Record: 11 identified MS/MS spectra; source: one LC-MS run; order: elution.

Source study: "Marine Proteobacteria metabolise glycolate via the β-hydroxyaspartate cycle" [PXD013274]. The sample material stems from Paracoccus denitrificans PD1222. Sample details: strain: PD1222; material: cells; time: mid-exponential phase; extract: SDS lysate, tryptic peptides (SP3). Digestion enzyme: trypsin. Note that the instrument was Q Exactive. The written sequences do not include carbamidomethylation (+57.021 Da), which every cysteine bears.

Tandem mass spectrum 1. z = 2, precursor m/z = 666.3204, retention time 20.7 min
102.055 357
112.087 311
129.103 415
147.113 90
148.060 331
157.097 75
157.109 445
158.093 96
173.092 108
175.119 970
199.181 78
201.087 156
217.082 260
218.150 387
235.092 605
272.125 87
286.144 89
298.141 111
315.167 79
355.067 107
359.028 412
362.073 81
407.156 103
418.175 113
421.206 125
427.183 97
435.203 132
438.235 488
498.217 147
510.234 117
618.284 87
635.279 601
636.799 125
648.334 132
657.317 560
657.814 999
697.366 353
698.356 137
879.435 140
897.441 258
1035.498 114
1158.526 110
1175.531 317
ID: RPAGISDAEMER
Chance of being right: 90%
Could also be: -
Fragment assignments:
102.055	Imm-E
112.087	Imm-R-17
157.109	y1-18
158.093	y1-17
173.092	int(AE-28)
175.119	y1
201.087	int(AE)
418.175	y3-17
435.203	y3
635.279	y5
657.317	parent-18^2
657.814	parent-17^2
697.366	b7
879.435	b9-18
897.441	b9
1158.526	y11-17
1175.531	y11

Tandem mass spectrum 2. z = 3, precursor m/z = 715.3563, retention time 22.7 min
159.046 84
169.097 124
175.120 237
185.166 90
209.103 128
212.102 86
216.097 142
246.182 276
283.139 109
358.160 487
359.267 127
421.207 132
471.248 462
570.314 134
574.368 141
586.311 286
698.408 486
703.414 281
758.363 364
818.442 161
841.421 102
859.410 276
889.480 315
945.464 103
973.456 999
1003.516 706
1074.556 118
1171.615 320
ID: NREVMGATNPANADEGTIRK
Chance of being right: 90%
Could also be: -
Fragment assignments:
169.097	int(PA)
212.102	int(NP)
216.097	int(TN)
283.139	int(NPA)
421.207	b8-18^2
574.368	y5
586.311	y11^2
703.414	y6
758.363	b7
818.442	y7
859.410	b8
889.480	y8
945.464	a9
973.456	b9
1003.516	y9
1074.556	y10
1171.615	y11

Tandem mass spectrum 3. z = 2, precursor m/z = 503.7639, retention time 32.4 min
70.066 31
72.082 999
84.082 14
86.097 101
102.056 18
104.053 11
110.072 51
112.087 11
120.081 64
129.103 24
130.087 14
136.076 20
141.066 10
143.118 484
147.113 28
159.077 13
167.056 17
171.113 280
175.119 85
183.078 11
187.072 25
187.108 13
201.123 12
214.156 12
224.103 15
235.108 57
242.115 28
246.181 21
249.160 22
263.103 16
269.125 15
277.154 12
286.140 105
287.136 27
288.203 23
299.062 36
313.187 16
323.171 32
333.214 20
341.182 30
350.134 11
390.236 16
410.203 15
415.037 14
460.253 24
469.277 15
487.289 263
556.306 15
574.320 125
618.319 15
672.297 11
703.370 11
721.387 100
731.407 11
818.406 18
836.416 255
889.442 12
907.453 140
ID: VADFSPGSVK
Chance of being right: 99%
Could also be: -
Fragment assignments:
70.066	Imm-P
72.082	Imm-V
84.082	Imm-K-17
120.081	Imm-F
129.103	y1-18
130.087	y1-17
143.118	a2
147.113	y1
159.077	int(AD-28)
171.113	b2
187.072	int(AD)
187.108	int(SV)
224.103	int(SPG-18)
235.108	int(FS)
242.115	int(SPG)
246.181	y2
263.103	int(DF)
286.140	b3
333.214	y3
341.182	int(PGSV)
350.134	int(DFS)
390.236	y4
410.203	y8-17^2
469.277	y5-18
487.289	y5
556.306	y6-18
574.320	y6
721.387	y7
818.406	y8-18
836.416	y8
889.442	y9-18
907.453	y9

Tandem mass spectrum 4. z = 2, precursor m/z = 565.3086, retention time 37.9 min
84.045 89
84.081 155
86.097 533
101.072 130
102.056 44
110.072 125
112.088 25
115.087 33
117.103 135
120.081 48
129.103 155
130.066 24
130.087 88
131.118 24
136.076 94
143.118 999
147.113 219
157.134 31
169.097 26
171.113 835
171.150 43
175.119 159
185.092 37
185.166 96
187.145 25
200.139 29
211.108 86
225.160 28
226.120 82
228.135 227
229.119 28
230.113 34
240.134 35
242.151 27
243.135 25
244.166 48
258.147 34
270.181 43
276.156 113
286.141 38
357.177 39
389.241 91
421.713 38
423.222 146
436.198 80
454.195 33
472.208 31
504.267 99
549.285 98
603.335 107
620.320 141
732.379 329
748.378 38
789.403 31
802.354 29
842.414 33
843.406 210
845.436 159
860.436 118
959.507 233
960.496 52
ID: AVVQEVDIEK
Chance of being right: 99%
Could also be: -
Fragment assignments:
84.045	Imm-E-18
84.081	Imm-K-17
86.097	Imm-L/I
101.072	Imm-Q
102.056	Imm-E
129.103	y1-18
130.087	y1-17
143.118	a2
147.113	y1
171.113	b2
200.139	int(VQ-28)
211.108	int(EV-18)
228.135	int(VQ)
229.119	int(EV)
243.135	int(IE)
258.147	y2-18
270.181	b3
276.156	y2
357.177	int(VQE)
389.241	y3
421.713	y7-18^2
472.208	int(QEVD)
504.267	y4
603.335	y5
732.379	y6
843.406	y7-17
860.436	y7
959.507	y8

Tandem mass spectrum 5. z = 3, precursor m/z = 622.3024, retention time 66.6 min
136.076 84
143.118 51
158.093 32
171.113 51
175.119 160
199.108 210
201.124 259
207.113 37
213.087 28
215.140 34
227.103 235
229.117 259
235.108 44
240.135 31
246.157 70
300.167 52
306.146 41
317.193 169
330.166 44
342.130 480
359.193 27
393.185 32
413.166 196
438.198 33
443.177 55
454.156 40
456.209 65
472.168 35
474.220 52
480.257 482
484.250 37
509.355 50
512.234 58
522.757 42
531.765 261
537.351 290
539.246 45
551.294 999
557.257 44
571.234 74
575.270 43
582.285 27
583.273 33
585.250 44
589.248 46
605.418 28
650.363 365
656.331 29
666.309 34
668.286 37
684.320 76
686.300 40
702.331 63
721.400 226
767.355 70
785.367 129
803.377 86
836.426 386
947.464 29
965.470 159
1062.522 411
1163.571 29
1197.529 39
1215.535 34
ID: VETDGSLTPEDAVAYAAR
Chance of being right: 99%
Could also be: -
Fragment assignments:
136.076	Imm-Y
143.118	int(AV-28)
158.093	y1-17
171.113	int(AV)
175.119	y1
199.108	int(TP)
201.124	a2
207.113	int(AY-28)
215.140	int(LT)
227.103	int(PE)
229.117	b2
235.108	int(AY)
246.157	y2
300.167	y3-17
306.146	int(AYA)
317.193	y3
330.166	b3
342.130	int(PED)
359.193	int(GSLT)
413.166	int(PEDA)
443.177	int(TPED)
480.257	y4
512.234	int(PEDAV)
522.757	y10-18^2
531.765	y10^2
551.294	y5
571.234	b6-18
582.285	y11^2
583.273	int(PEDAVA)
589.248	b6
650.363	y6
684.320	b7-18
702.331	b7
721.400	y7
785.367	b8-18
803.377	b8
836.426	y8
947.464	y9-18
965.470	y9
1062.522	y10
1163.571	y11
1197.529	b12-18
1215.535	b12

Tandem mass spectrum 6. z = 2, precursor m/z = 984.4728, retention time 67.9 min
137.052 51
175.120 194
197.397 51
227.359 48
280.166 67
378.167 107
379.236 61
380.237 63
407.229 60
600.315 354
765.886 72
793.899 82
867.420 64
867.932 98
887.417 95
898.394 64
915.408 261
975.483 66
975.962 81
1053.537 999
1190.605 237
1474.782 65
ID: FSFGPNQHPIQDYYVR
Chance of being right: 90%
Could also be: -
Fragment assignments:
175.120	y1
600.315	y4
793.899	y13^2
867.420	y14^2
887.417	a8
898.394	b8-17
915.408	b8
975.483	parent-18^2
975.962	parent-17^2
1053.537	y8
1190.605	y9

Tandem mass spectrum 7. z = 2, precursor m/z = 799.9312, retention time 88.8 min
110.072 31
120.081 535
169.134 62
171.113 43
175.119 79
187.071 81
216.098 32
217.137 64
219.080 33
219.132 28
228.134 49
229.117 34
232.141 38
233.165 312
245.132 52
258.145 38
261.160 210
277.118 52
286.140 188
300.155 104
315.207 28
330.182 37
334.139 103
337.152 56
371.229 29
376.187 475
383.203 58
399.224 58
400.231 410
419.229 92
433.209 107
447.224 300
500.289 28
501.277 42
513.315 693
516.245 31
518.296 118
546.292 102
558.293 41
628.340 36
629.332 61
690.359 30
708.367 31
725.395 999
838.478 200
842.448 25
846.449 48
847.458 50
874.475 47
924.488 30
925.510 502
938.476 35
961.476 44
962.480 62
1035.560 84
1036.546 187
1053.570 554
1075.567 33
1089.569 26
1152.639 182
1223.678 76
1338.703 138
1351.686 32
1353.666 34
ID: FLDAVQSLPDLPAGR
Chance of being right: 99%
Could also be: -
Fragment assignments:
120.081	Imm-F
171.113	int(AV)
175.119	y1
187.071	int(DA)
216.098	int(QS)
228.134	int(VQ)
229.117	int(LD)
232.141	y2
233.165	a2
261.160	b2
286.140	int(DAV)
300.155	int(LDA)
376.187	b3
383.203	y4-17
399.224	int(LDAV)
400.231	y4
419.229	a4
447.224	b4
513.315	y5
518.296	a5
546.292	b5
628.340	y6
708.367	y7-17
725.395	y7
838.478	y8
874.475	b8
925.510	y9
1035.560	y10-18
1036.546	y10-17
1053.570	y10
1152.639	y11
1223.678	y12
1338.703	y13

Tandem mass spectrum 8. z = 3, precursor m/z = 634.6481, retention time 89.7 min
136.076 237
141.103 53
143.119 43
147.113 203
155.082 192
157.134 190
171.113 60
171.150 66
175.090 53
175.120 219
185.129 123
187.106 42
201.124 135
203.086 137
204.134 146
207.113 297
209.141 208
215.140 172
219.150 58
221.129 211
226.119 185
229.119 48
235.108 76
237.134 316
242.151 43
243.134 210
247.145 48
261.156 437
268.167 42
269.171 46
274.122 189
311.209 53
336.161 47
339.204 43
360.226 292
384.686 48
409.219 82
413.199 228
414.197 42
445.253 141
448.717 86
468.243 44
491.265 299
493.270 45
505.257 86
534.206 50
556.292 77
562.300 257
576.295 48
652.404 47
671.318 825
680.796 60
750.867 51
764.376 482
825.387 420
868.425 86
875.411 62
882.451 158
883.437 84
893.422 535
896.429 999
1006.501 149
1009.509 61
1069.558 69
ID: HVTAFDPGAIEMAAMVGGK
Chance of being right: 99%
Could also be: -
Fragment assignments:
147.113	y1
155.082	int(PG)
157.134	int(AI-28)
175.090	int(MA-28)
185.129	int(AI)
187.106	y2-17
201.124	int(VT)
203.086	int(MA)
204.134	y2
209.141	a2
215.140	int(IE-28)
226.119	int(PGA)
237.134	b2
242.151	int(GAI)
243.134	int(IE)
261.156	y3
274.122	int(MAA)
336.161	b6^2
339.204	int(PGAI)
360.226	y4
384.686	b7^2
409.219	b4
413.199	b8^2
448.717	b9^2
468.243	int(PGAIE)
491.265	y5
505.257	b10^2
556.292	b5
562.300	y6
671.318	b6
764.376	y8
825.387	b8
868.425	a9
875.411	y9-18
893.422	y9
896.429	b9
1006.501	y10
1009.509	b10

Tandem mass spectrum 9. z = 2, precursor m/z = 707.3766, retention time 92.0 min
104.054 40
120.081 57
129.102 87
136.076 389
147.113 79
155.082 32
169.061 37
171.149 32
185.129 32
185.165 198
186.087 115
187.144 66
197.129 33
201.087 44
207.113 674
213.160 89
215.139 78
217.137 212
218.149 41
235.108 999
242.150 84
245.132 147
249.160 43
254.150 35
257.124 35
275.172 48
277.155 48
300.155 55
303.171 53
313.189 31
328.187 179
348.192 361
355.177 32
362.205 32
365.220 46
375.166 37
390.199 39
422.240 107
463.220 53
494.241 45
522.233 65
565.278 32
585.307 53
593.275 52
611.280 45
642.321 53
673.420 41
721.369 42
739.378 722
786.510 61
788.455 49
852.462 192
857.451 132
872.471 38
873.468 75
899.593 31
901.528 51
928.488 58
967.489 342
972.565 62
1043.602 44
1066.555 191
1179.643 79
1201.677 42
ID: AYLVDLPGYGFAK
Chance of being right: 99%
Could also be: -
Fragment assignments:
120.081	Imm-F
129.102	y1-18
136.076	Imm-Y
147.113	y1
155.082	int(PG)
185.165	int(LV-28)
207.113	a2
213.160	int(LV)
218.149	y2
235.108	b2
249.160	int(YL-28)
277.155	int(YL)
328.187	int(LVD)
348.192	b3
365.220	y3
375.166	int(PGYG)
422.240	y4
522.233	int(PGYGF)
585.307	y5
593.275	int(PGYGFA)
642.321	y6
739.378	y7
852.462	y8
967.489	y9
1066.555	y10
1179.643	y11

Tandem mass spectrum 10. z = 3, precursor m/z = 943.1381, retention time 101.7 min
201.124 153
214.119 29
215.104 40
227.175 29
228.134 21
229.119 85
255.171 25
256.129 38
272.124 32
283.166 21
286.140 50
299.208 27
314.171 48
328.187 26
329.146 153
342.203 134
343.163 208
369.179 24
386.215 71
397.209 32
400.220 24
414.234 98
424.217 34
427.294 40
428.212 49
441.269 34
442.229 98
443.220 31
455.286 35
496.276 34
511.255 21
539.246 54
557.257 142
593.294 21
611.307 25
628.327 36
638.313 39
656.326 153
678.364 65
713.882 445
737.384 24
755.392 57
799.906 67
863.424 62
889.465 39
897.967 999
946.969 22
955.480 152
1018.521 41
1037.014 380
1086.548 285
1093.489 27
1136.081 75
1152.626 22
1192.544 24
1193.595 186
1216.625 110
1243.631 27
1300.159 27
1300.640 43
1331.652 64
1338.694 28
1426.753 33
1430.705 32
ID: DLGGVDVVYDPVGDAPGEAAFGALRPGGR
Chance of being right: 90%
Could also be: -
Fragment assignments:
201.124	a2
214.119	int(GGV)
215.104	int(VD)
228.134	int(LGG)
229.119	b2
272.124	int(GVD)
286.140	b3
314.171	int(VDV)
329.146	int(GGVD)
343.163	b4
369.179	int(DPVG)
386.215	y4
414.234	a5
424.217	b5-18
442.229	b5
539.246	b6-18
557.257	b6
628.327	a7
638.313	b7-18
656.326	b7
678.364	y14^2
713.882	y15^2
737.384	b8-18
755.392	b8
799.906	y17^2
897.967	y19^2
946.969	y20-17^2
955.480	y20^2
1037.014	y21^2
1086.548	y22^2
1136.081	y23^2
1193.595	y24^2
1300.159	y27^2
1338.694	y14-17
1426.753	y15
Another precursor seems to contribute: LLDIVDPTPQTVDALM[Oxidation]K (2+, m/z 943.00): b2 227.175, b3 342.203, b4 455.286, y5 593.294, y9 1018.521, y11 1216.625, y12 1331.652

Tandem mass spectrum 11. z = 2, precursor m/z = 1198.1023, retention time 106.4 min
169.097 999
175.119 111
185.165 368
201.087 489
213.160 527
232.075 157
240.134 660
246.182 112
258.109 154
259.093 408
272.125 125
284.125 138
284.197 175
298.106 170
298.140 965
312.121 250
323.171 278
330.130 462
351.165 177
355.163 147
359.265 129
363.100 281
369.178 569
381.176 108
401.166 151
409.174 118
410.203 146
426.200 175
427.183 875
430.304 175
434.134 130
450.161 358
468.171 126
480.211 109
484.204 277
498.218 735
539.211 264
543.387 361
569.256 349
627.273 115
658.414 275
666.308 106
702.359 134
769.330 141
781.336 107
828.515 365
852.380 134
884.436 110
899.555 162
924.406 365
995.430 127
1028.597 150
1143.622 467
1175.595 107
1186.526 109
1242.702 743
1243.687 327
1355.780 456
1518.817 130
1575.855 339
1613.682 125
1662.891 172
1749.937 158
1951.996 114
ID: VIACSDSSGYIVDEAGIDLALVK
Chance of being right: 99%
Could also be: -
Fragment assignments:
185.165	a2
213.160	b2
246.182	y2
258.109	int(EAG)
284.197	b3
359.265	y3
363.100	int(CSD)
430.304	y4
434.134	int(ACSD)
543.387	y5
658.414	y6
828.515	y8
899.555	y9
1028.597	y10
1143.622	y11
1242.702	y12
1355.780	y13
1575.855	y15
1662.891	y16
1749.937	y17
1951.996	y19